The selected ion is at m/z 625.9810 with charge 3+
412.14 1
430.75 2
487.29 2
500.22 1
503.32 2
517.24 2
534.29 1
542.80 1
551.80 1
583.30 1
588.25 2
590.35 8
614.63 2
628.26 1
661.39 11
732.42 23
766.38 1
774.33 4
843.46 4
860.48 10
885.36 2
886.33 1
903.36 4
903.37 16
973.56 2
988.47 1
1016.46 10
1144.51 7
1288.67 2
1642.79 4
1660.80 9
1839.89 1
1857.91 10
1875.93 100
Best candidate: SKEENGEELQAASEVKK (0.99)
Modifications: none
Calculated mass: 1874.9222 Da
Precursor mass error: -0.5 ppm
Explained intensity: 90%
Bond coverage: 10 of 16
Protein match: Nucleolar protein 56-like (LOC107763939, A0AC58TBR4)
Observed mass: 1874.921 Da
Residues whose order the peaks leave open: S1-K2, E4-N5, G6-E7, E14-K17
Marked peaks: 430.75 y8 2+ | 487.29 y9 2+ | 500.22 b9-NH3 2+ | 503.32 y4 | 542.80 y10-H2O 2+ | 551.80 y10 2+ | 588.25 b5 | 590.35 y5 | 628.26 b6-NH3 | 661.39 y6 | 732.42 y7 | 766.38 y14 2+ | 774.33 b7 | 843.46 y8-NH3 | 860.48 y8 | 885.36 b8-H2O | 886.33 b8-NH3 | 903.37 b8 | 973.56 y9 | 1016.46 b9 | 1144.51 b10 | 1288.67 y12 | 1642.79 y15-H2O | 1660.80 y15 | 1875.93 parent

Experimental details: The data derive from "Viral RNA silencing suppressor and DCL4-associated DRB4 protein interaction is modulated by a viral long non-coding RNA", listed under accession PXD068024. Sample origin: Nicotiana benthamiana. The sample: material: leaf; treatment: TurboID-EYFP-p14 (bait); extract: streptavidin enrichment of biotinylated proteins; dose: 200 µM biotin; time: 40 h post-infiltration plus 6 h biotin; method: timsTOF Pro 2, DDA. Proteolysis was carried out with trypsin.